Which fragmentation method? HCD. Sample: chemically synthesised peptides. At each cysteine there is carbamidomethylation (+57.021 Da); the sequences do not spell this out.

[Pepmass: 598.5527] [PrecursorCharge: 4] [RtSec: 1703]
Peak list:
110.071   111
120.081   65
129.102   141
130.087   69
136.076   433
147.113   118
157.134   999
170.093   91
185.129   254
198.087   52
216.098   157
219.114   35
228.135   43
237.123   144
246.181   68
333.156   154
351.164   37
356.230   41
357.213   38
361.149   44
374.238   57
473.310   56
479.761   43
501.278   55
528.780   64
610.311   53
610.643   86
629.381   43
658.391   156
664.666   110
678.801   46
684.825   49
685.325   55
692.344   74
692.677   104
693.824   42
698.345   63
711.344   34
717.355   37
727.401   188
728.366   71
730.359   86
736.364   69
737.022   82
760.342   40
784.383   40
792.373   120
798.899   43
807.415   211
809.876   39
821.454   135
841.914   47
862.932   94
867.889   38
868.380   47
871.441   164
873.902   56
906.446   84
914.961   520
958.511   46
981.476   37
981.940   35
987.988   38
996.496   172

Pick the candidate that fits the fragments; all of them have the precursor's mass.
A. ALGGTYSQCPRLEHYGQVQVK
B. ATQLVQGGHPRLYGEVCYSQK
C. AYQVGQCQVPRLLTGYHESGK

A
b and y ion matches: 19 for A, 1 for B and 1 for C.

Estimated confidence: secure
Fragment ions:
y1+	147.113
y2+	246.181
y3+	374.238
y4+	473.310
y6+	658.391
y7+	821.454
y8+	958.511
y8++	479.761
y12++	727.401
y13++	807.415
y14++	871.441
y15++	914.961
y15+++	610.311
y16++	996.496
y16+++	664.666
y17+++	698.345
y19+++	736.364
b2+	185.129
b13++	717.355
y1-H2O+	129.102
y1-NH3+	130.087
y3-H2O+	356.230
y3-NH3+	357.213
y13-NH3++	798.899
y14-NH3++	862.932
y15-NH3++	906.446
y16-NH3++	987.988
a2+	157.134
SQ-H2O internal	198.087
SQ internal	216.098
QV internal	228.135
immonium H	110.071
immonium Y	136.076
y15+++ 13C	610.643